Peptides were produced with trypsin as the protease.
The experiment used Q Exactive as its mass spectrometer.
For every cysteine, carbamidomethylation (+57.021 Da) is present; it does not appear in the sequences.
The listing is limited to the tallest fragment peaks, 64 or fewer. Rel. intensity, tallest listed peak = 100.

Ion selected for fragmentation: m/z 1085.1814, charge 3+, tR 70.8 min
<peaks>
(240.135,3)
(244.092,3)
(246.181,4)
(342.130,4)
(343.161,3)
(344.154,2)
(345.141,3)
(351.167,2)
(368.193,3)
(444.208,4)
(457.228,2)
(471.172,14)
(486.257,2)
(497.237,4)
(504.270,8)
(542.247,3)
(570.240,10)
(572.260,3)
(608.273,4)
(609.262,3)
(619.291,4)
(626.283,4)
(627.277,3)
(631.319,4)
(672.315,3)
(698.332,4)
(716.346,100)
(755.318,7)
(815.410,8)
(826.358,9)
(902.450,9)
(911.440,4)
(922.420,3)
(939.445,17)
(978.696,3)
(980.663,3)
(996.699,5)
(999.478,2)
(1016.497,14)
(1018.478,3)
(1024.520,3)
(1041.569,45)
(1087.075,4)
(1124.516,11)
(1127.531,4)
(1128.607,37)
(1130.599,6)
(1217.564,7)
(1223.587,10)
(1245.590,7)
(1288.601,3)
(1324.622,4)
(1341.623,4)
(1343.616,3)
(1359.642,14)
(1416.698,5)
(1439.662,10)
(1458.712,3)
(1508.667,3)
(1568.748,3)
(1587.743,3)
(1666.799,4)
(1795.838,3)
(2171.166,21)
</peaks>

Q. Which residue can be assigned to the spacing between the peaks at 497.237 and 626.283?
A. Observed difference: 129.046. Matching residue: glutamate (E). Residue mass: 129.043.

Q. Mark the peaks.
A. 246.181 y2, 504.270 y4, 619.291 y5, 716.346 y6, 815.410 y7, 902.450 y8, 1016.497 y9, 1245.590 y11, 1359.642 y12, 1458.712 y13, 1587.743 y14, 240.135 b2, 368.193 b3, 497.237 b4, 626.283 b5, 755.318 b6, 826.358 b7, 939.445 b8, 1124.516 b10, 1223.587 b11, 1324.622 b12, 1439.662 b13, 1666.799 b15, 1795.838 b16, 486.257 y4-H2O, 698.332 y6-H2O, 999.478 y9-NH3, 1127.531 y10-NH3, 1341.623 y12-H2O, 351.167 b3-NH3, 608.273 b5-H2O, 609.262 b5-NH3, 922.420 b8-NH3, 244.092 internal-DQ, 342.130 internal-PDE, 343.161 internal-DQV, 344.154 internal-NTQ, 345.141 internal-TDQ, 444.208 internal-QVTD, 471.172 internal-PDEE, 570.240 internal-PDEEV

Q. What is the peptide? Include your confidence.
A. [Gln->pyro-Glu]-QKQEEEALGQVTDQVEVNTQNSVPDEEVK
ID confidence: confident, 99%

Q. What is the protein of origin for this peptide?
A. Caldesmon 1 (CALD1, A0AC11AMB6), residues 46 to 74 (shared; other genes: 1).

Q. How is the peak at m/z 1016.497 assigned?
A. The peak at m/z 1016.497 comes from y9, that is, the last 9 residues (NSVPDEEVK), charge 1+.

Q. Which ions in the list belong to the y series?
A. y2, y4, y5, y6, y7, y8, y9, y11, y12, y13 and y14.

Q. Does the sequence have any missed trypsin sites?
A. Missed after K2; count 1.